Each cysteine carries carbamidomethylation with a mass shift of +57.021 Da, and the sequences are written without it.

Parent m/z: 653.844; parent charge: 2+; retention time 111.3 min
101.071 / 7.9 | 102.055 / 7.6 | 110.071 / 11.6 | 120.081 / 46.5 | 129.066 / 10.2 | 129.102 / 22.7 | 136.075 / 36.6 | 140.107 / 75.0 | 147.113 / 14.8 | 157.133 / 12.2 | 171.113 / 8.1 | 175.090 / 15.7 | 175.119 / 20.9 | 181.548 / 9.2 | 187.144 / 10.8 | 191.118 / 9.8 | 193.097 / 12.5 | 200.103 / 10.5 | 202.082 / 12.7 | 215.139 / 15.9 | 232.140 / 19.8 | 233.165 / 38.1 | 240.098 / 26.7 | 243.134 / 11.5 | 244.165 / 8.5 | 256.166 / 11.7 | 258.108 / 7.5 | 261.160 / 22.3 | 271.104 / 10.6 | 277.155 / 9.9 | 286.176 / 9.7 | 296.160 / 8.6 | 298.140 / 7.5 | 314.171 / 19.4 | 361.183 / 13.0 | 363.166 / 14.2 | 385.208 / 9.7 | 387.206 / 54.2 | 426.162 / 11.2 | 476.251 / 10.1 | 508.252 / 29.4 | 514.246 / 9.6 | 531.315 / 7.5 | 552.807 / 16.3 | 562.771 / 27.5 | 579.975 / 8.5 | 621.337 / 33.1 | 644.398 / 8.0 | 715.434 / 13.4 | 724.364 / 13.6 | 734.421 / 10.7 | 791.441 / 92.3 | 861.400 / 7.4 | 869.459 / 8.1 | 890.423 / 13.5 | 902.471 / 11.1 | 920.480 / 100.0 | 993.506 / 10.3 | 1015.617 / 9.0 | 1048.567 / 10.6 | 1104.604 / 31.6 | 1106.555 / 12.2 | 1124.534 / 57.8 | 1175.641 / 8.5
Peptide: MAK[Propionyl]EGLLFEGR (highly likely, 90%)
Modifications: propionylation on K3
Monoisotopic mass: 1305.6751 Da
Backbone bonds with an ion: 10 of 10
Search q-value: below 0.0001
Taxon: Homo sapiens
Assigned peaks: {"920.480": "y8", "791.441": "y7", "387.206": "b3", "120.081": "immonium F", "233.165": "int. LF-28", "621.337": "y5", "1104.604": "y9", "508.252": "y4", "261.160": "int. LF", "175.119": "y1", "232.140": "y2", "314.171": "int. K[Propionyl]E", "552.807": "y9(2+)", "175.090": "a2", "361.183": "y3", "256.166": "int. AK[Propionyl]", "902.471": "y8-18", "734.421": "y6", "385.208": "int. AK[Propionyl]E", "286.176": "int. K[Propionyl]E-28", "296.160": "int. K[Propionyl]E-18", "1175.641": "y10", "171.113": "int. GL", "102.055": "immonium E"}

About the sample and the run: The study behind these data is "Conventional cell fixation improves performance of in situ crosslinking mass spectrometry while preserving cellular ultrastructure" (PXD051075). The study's record names Escherichia coli and Homo sapiens. The sample: strain: A549; material: cells; treatment: 4% formaldehyde fixation; dose: 1 mM labeling reagent; time: 30 min labeling; medium: Ham's F-12K with 10% FBS. Digestion protease: trypsin. Instrument: Orbitrap Eclipse, HCD.